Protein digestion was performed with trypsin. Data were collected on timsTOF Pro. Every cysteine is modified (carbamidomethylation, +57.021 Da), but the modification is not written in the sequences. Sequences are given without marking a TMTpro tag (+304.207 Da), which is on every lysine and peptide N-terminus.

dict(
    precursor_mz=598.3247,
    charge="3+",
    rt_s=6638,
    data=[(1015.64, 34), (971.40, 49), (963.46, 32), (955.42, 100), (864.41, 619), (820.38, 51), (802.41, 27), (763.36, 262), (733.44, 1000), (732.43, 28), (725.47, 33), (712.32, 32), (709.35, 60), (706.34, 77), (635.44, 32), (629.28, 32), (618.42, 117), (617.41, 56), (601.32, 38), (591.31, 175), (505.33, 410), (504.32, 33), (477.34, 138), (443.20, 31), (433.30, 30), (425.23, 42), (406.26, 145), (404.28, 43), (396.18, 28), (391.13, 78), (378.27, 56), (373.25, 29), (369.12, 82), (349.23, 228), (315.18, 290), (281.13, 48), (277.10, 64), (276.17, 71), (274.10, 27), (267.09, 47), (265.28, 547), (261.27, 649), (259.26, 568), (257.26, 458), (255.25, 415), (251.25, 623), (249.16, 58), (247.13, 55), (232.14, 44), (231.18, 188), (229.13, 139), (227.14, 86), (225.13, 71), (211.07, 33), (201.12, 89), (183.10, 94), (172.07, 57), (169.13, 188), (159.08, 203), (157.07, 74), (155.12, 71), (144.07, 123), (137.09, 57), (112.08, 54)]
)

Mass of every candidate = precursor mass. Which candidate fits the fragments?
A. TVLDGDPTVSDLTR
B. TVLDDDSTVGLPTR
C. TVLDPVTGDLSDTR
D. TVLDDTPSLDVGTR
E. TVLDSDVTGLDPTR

Option: C; peptide: TVLDPVTGDLSDTR.

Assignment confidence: 99%
Interpreted peaks: y2 = 276.17; y5 = 591.31; y6 = 706.34; y7 = 763.36; y8 = 864.41; y9 = 963.46; b1 = 406.26; b2 = 505.33; b3 = 618.42; b4 = 733.44; a1 = 378.27; a2 = 477.34